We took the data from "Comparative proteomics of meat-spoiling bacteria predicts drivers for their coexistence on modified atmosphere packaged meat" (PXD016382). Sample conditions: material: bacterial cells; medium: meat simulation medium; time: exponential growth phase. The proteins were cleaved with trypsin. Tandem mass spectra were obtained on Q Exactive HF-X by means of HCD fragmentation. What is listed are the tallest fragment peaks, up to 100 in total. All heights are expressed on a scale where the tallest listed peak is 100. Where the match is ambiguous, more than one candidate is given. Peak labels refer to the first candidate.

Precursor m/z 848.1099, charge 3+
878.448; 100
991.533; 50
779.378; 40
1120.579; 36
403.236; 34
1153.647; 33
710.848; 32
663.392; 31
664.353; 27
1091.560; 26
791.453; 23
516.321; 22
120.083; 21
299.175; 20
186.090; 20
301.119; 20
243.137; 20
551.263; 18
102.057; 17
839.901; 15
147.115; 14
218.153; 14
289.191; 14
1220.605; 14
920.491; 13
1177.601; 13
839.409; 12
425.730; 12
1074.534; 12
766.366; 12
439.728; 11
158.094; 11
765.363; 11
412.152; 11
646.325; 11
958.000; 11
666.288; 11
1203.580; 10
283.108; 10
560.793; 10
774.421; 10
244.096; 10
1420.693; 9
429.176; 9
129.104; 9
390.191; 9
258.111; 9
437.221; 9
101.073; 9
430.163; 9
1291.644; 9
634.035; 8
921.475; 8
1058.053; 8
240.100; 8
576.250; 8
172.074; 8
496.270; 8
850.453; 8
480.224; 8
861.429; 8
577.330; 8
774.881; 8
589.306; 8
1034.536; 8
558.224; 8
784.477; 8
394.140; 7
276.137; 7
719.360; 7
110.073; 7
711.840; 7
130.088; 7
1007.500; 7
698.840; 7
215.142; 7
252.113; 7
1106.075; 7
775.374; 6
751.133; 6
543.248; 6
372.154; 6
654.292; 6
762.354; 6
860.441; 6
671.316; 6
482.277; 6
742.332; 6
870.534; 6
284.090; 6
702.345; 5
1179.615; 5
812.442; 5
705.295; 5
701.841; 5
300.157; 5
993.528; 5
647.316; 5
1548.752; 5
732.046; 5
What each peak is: 1153.647 -> y11, 299.175 -> b3, 186.090 -> b2, 102.057 -> imm(E), 147.115 -> y1, 158.094 -> a2, 958.000 -> y17++, 129.104 -> y1-H2O, 101.073 -> imm(Q), 1058.053 -> y19++, 577.330 -> y11++, 130.088 -> y1-NH3, 870.534 -> y8, 812.442 -> y15++
Peptide: NAIESLYQNNEIPADSVINGRPK
Confidence: 0.90
Molecular formula: C109H176N32O38
Monoisotopic mass: 2541.2823 Da
Share of listed intensity explained: 14%
Measured neutral mass: 2541.308 Da
Order not fixed by the main ion series: N1-A2, S5-L6, Y7-Q8, N9-I12, P13-D15, S16-P22